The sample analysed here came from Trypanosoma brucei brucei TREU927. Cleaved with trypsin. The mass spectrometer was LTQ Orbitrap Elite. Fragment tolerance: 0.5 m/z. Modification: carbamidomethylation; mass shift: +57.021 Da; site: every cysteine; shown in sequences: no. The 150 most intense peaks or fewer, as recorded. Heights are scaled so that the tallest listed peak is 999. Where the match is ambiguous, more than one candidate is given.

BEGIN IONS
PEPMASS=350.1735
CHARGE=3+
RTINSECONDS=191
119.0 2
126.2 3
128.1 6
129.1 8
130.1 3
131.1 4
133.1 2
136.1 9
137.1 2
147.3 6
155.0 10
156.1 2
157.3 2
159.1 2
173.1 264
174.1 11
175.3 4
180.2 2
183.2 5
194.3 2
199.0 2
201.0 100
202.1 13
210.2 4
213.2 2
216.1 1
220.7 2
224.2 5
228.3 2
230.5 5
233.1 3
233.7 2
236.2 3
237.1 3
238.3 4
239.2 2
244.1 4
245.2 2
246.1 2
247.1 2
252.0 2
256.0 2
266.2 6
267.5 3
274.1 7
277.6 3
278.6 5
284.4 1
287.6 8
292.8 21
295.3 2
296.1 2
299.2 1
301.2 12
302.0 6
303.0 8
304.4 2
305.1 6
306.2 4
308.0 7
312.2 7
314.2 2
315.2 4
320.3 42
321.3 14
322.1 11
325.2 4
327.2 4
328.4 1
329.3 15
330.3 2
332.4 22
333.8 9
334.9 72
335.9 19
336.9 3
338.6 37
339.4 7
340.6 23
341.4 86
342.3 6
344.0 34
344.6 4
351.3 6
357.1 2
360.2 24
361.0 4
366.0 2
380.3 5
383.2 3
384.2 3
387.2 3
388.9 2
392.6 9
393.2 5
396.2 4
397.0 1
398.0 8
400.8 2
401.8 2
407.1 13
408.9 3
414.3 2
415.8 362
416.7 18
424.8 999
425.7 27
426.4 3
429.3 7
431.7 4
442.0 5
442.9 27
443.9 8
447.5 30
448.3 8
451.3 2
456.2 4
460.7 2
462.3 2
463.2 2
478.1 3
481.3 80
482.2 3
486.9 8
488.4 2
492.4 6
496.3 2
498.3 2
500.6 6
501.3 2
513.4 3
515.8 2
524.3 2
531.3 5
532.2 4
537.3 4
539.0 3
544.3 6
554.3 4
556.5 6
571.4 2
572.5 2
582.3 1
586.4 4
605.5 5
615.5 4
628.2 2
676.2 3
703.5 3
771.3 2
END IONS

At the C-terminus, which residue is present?
Lysine, symbol K.

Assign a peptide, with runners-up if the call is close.
SLENSAYHK (98%)

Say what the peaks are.
173.1: a2
201.0: b2
292.8: b6-H2O²⁺
360.2: y6²⁺
415.8: y7-H2O²⁺
424.8: y7²⁺
442.9: b8-H2O²⁺
447.5: y3
448.3: y3 M+1
481.3: y8²⁺

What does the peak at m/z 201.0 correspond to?
m/z 201.0 represents b2, namely the first 2 residues (SL), charge 1+.

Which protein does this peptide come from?
Uncharacterized protein (Tb08.5H5.480, Q57UJ2), residues 1567 to 1575.

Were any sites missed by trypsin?
No missed cleavages.

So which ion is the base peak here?
m/z 424.8, ion y7²⁺, the last 7 residues (ENSAYHK), charge 2+.